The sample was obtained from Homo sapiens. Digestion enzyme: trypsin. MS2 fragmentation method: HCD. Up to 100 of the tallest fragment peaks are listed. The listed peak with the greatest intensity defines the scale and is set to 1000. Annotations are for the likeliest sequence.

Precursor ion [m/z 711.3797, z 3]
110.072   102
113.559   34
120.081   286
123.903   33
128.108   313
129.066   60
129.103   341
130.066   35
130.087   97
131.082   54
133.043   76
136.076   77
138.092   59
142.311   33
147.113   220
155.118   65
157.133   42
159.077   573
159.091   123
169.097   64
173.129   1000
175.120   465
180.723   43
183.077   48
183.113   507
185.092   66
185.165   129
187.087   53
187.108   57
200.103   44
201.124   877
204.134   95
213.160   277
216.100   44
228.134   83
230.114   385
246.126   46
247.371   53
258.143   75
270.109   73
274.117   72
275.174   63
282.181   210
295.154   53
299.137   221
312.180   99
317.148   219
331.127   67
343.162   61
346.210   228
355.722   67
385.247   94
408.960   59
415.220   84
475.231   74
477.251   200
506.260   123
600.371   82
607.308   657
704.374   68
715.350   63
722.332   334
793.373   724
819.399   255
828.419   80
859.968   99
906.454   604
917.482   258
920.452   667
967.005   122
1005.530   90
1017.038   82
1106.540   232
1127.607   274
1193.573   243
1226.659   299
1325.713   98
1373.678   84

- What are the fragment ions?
  immonium H 110.072
internal-TG-CO 131.082
internal-TG 159.077
a2 173.129
y1 175.120
b2-H2O 183.113
internal-LV-CO 185.165
b2 201.124
internal-LV 213.160
internal-QV 228.134
b3-H2O 282.181
y2-NH3 295.154
y2 312.180
internal-VDQ 343.162
b4 415.220
y4 506.260
y5 607.308
y6 722.332
y7 793.373
y8 906.454
y9 1005.530
y18^2+ 1017.038
b10 1127.607
b11 1226.659

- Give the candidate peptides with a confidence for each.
  VTVDQVTDRLVIADTGHHR
P(correct): 0.99